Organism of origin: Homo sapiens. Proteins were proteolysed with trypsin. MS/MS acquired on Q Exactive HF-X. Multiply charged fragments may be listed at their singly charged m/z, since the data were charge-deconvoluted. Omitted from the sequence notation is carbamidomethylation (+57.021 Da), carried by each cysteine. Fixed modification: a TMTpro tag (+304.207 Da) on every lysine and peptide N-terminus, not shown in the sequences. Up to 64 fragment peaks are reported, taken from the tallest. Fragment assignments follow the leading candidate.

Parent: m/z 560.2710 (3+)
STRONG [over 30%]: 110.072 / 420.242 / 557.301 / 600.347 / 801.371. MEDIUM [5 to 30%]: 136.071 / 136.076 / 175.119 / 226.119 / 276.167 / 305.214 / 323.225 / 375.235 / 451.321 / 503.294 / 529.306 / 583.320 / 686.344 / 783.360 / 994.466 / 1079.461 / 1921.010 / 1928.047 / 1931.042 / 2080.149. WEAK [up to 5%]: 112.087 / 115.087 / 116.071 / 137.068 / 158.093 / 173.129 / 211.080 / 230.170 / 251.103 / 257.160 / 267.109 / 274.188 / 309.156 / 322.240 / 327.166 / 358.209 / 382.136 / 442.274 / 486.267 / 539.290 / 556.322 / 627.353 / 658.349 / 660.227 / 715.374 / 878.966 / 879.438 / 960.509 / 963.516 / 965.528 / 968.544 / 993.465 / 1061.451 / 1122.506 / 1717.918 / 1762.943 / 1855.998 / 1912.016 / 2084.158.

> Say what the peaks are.
m/z 110.072: imm H
m/z 112.087: imm R-NH3
m/z 136.076: imm Y
m/z 158.093: y1-NH3
m/z 175.119: y1
m/z 226.119: int. PQ
m/z 257.160: y2-NH3
m/z 267.109: int. HE
m/z 274.188: y2
m/z 305.214: tag ion
m/z 309.156: int. PQT-H2O
m/z 327.166: int. PQT
m/z 358.209: y3-NH3
m/z 375.235: y3
m/z 382.136: int. HED
m/z 420.242: b1
m/z 486.267: y4-NH3
m/z 503.294: y4
m/z 529.306: a2
m/z 539.290: b2-H2O
m/z 557.301: b2
m/z 583.320: y5-NH3
m/z 600.347: y5
m/z 658.349: a3
m/z 686.344: b3
m/z 715.374: y6
m/z 783.360: b4-H2O
m/z 801.371: b4
m/z 993.465: y8
m/z 1061.451: b6-H2O
m/z 1079.461: b6
m/z 1122.506: y9

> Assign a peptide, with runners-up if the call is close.
DHEDYDPQTVR, 99%

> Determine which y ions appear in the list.
y1, y2, y3, y4, y5, y6, y8 and y9.